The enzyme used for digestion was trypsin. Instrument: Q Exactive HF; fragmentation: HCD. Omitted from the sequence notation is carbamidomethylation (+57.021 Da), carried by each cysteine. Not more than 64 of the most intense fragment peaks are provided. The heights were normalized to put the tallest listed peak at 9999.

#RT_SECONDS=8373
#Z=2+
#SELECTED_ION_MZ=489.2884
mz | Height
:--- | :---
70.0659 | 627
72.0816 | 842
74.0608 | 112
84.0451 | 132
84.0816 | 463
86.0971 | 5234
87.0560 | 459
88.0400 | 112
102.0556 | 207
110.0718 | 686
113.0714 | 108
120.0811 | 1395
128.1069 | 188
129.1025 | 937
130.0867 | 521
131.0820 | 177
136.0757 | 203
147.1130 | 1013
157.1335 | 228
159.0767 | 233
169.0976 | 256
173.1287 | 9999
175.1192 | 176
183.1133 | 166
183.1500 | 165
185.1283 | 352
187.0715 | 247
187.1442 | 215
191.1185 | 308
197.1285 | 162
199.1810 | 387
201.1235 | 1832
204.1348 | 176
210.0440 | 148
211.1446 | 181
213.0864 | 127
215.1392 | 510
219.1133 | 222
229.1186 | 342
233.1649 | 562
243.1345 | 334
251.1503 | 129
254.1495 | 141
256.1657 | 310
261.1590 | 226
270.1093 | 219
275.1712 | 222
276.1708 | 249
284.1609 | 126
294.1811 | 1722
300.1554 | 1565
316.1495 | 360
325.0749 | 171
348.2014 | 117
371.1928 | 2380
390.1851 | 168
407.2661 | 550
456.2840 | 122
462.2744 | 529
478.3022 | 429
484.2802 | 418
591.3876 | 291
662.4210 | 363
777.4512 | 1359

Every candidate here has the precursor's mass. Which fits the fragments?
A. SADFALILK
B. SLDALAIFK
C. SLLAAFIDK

Answer: B
For the b and y ions, the match counts are 2 for A, 9 for B and 4 for C.

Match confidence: 99%
What each peak is: 147.1130 [y1]; 294.1811 [y2]; 407.2661 [y3]; 478.3022 [y4]; 591.3876 [y5]; 662.4210 [y6]; 777.4512 [y7]; 201.1235 [b2]; 316.1495 [b3]; 129.1025 [y1-H2O]; 130.0867 [y1-NH3]; 276.1708 [y2-H2O]; 183.1133 [b2-H2O]; 173.1287 [a2]; 157.1335 [int AL-CO]; 159.0767 [int DA-CO]; 185.1283 [int AL]; 187.0715 [int DA]; 229.1186 [int LD]; 233.1649 [int IF-CO]; 256.1657 [int ALA]; 261.1590 [int IF]; 300.1554 [int LDA]; 371.1928 [int DALA]; 84.0816 [imm(K-NH3)]; 86.0971 [imm(L/I)]; 88.0400 [imm(D)]; 120.0811 [imm(F)]